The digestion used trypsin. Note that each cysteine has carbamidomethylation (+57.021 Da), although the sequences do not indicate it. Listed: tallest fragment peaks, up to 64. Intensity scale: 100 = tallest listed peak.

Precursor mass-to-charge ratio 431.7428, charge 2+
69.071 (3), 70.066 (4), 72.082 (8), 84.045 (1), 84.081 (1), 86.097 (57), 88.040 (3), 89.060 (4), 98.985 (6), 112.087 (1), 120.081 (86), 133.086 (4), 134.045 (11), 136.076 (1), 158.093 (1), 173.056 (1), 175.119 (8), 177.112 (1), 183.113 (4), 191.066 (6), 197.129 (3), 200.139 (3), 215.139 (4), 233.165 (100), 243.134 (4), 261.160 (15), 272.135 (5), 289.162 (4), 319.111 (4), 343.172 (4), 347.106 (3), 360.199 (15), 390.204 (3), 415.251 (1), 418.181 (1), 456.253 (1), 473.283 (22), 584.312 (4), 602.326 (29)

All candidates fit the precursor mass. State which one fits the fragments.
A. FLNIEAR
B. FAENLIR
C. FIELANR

C; FIELANR.

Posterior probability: 99%
Annotated peaks:
imm. E-H2O 84.045
imm. L/I 86.097
imm. R-NH3 112.087
imm. F 120.081
y1-NH3 158.093
y1 175.119
IE-CO internal 215.139
a2 233.165
IE internal 243.134
b2 261.160
y2-NH3 272.135
y2 289.162
y3-NH3 343.172
y3 360.199
b3 390.204
y4-NH3 456.253
y4 473.283
y5-H2O 584.312
y5 602.326